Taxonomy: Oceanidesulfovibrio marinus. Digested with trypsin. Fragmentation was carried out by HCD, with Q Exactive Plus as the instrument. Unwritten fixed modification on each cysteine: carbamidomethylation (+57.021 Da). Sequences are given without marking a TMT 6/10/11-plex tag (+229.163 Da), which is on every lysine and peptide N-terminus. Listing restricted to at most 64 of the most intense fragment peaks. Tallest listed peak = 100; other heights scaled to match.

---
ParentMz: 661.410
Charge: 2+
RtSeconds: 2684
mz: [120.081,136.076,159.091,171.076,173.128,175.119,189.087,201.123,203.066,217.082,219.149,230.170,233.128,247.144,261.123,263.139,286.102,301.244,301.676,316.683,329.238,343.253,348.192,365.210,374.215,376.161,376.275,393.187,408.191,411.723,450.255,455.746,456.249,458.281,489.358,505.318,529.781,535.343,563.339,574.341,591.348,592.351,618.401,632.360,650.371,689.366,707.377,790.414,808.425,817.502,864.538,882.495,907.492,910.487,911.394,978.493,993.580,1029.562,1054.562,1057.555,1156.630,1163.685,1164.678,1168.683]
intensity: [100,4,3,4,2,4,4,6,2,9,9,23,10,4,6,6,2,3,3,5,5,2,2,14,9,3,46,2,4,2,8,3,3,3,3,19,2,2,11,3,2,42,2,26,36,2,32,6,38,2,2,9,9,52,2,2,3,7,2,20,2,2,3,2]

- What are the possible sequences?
  VEFVLEK
Chance of being right: 98%
Next best: -

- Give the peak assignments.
  120.081 (Imm-F) | 230.170 (tag ion) | 301.244 (a1) | 329.238 (b1) | 376.275 (y1) | 458.281 (b2) | 505.318 (y2) | 618.401 (y3) | 817.502 (b5) | 864.538 (y5) | 993.580 (y6)